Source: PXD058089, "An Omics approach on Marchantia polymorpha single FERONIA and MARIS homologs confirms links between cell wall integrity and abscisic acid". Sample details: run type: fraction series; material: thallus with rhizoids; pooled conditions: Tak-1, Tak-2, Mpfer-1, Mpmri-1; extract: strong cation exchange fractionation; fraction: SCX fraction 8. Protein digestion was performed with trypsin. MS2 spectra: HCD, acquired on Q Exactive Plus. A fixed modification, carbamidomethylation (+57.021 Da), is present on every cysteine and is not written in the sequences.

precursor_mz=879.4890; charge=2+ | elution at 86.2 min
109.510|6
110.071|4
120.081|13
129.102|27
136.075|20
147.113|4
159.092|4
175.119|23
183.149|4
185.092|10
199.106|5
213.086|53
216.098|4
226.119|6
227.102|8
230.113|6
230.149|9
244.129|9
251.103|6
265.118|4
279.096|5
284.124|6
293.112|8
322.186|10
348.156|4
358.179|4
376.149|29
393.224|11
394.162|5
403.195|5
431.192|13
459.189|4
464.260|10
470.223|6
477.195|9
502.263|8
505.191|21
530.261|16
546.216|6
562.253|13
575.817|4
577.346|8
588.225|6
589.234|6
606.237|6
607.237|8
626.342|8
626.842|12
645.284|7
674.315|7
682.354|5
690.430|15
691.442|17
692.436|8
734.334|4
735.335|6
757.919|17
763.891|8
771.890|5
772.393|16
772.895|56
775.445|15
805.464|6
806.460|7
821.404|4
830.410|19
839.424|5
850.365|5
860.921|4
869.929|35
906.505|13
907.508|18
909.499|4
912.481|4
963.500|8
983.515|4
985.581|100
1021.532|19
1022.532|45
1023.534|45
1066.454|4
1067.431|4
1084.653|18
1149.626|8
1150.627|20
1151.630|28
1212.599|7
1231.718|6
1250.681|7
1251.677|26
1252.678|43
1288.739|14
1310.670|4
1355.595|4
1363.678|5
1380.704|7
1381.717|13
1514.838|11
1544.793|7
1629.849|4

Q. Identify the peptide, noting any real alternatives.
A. KDPEGFVPIPVVASFR
Chance of being right: 90%

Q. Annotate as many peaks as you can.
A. 120.081 is immonium F | 175.119 is y1 | 226.119 is b2-H2O | 227.102 is b2-NH3 | 244.129 is b2 | 284.124 is int PEG | 322.186 is y2 | 431.192 is int PEGF | 470.223 is b4 | 530.261 is int PEGFV | 674.315 is b6 | 757.919 is y14++ | 775.445 is y7 | 983.515 is b9 | 985.581 is y9 | 1084.653 is y10 | 1231.718 is y11 | 1288.739 is y12 | 1514.838 is y14 | 1629.849 is y15

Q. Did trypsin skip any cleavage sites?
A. Missed after K1; count 1.

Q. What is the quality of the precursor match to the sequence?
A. That is an error of +7.0 ppm, since the calculated m/z is 879.4829.

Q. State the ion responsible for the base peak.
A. m/z: 985.581 | Ion: y9 | Description: the last 9 residues (PIPVVASFR), charge 1+

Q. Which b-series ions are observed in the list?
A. b2, b4, b6 and b9.